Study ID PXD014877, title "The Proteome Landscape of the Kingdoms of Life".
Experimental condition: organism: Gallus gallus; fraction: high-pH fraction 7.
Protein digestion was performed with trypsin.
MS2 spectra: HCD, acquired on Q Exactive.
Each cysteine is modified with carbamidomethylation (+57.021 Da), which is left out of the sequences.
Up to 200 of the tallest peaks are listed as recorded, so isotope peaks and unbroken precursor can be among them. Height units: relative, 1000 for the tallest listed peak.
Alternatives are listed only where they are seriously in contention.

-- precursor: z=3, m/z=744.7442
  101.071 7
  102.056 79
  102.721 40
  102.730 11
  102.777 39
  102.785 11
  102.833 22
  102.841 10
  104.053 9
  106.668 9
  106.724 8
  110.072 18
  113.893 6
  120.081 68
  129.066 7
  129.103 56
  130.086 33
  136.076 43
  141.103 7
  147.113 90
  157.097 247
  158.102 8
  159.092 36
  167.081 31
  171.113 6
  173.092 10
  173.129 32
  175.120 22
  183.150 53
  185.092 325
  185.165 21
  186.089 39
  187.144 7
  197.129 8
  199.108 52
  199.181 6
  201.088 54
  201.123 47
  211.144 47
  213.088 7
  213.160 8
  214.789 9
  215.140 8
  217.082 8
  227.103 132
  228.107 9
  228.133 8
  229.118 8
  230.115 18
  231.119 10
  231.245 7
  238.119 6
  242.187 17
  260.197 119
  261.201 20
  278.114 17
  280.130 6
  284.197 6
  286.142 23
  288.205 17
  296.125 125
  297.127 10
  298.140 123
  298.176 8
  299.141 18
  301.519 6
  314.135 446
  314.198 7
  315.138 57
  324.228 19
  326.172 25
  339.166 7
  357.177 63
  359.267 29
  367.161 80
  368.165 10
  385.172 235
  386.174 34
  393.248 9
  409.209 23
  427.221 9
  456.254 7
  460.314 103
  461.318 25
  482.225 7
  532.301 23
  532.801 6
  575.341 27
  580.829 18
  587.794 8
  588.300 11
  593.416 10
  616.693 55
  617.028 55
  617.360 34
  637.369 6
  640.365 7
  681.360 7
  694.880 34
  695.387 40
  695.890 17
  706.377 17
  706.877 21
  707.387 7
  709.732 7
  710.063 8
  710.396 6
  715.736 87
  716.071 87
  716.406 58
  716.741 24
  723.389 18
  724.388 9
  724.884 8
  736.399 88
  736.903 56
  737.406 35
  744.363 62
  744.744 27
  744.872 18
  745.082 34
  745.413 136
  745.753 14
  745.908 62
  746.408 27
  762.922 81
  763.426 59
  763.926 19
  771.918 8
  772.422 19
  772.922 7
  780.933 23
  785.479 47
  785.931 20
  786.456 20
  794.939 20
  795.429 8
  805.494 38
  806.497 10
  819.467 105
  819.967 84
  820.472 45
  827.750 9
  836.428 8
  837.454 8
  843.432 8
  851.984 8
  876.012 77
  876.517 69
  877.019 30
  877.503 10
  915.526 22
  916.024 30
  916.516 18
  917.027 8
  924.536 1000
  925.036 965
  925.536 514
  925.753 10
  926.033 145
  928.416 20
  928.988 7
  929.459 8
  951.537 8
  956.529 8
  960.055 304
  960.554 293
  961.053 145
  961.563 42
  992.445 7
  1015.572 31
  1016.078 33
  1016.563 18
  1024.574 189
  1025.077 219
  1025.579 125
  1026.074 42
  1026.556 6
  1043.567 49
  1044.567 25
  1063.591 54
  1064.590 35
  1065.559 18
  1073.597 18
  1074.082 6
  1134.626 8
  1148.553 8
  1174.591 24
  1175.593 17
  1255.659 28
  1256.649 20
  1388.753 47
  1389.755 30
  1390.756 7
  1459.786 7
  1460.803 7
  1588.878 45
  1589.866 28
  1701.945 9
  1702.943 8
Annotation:
- 102.06: imm(E)
- 129.10: y1-18
- 130.09: y1-17
- 147.11: y1
- 157.10: a2
- 158.10: a2 M+1
- 167.08: b2-18
- 173.09: internal EA-28
- 173.13: internal TV-28
- 183.15: internal PL-28
- 185.09: b2
- 185.17: internal VL-28
- 199.11: internal PE-28
- 201.09: internal EA
- 201.12: internal TV
- 211.14: internal PL
- 213.09: internal PD
- 213.16: internal VL
- 217.08: internal DT
- 227.10: internal PE
- 228.11: internal PE M+1
- 229.12: internal LD
- 242.19: y2-18
- 260.20: y2
- 261.20: y2 M+1
- 280.13: internal PEA-18
- 286.14: a3
- 296.13: b3-18
- 297.13: b3-18 M+1
- 298.14: internal PEA
- 299.14: internal PEA M+1
- 314.14: b3
- 315.14: b3 M+1
- 324.23: internal PLI
- 326.17: internal PLD
- 357.18: a4
- 359.27: y3
- 367.16: b4-18
- 368.17: b4-18 M+1
- 385.17: b4
- 386.17: b4 M+1
- 427.22: internal PLDT
- 460.31: y4
- 461.32: y4 M+1
- 482.23: b5
- 575.34: y5
- 593.42: internal PLIIR
- 706.38: y13^2+
- 706.88: y13^2+ M+1
- 715.74: y20^3+
- 716.07: y20^3+ M+1
- 716.41: y20^3+ M+2
- 716.74: y20^3+ M+3
- 744.74: p^3+
- 745.08: p^3+ M+1
- 762.92: y14^2+
- 763.43: y14^2+ M+1
- 763.93: y14^2+ M+2
- 785.48: y7
- 819.47: y15^2+
- 819.97: y15^2+ M+1
- 820.47: y15^2+ M+2
- 876.01: y16^2+
- 876.52: y16^2+ M+1
- 877.02: y16^2+ M+2
- 915.53: y17-18^2+
- 916.02: y17-17^2+
- 924.54: y17^2+
- 925.04: y17^2+ M+1
- 925.54: y17^2+ M+2
- 926.03: y17^2+ M+3
- 951.54: y18-17^2+
- 960.06: y18^2+
- 960.55: y18^2+ M+1
- 961.05: y18^2+ M+2
- 961.56: y18^2+ M+3
- 1015.57: y19-18^2+
- 1016.08: y19-18^2+ M+1
- 1024.57: y19^2+
- 1025.08: y19^2+ M+1
- 1025.58: y19^2+ M+2
- 1026.07: y19^2+ M+3
- 1026.56: y10-17
- 1043.57: y10
- 1044.57: y10 M+1
- 1255.66: y12
Putative peptide: SPEAPLIIRPDSGNPLDTVLK
Reliability: firm, 99%
Modified residues: none
Error: -2.4 ppm
Bonds covered: 16 of 20
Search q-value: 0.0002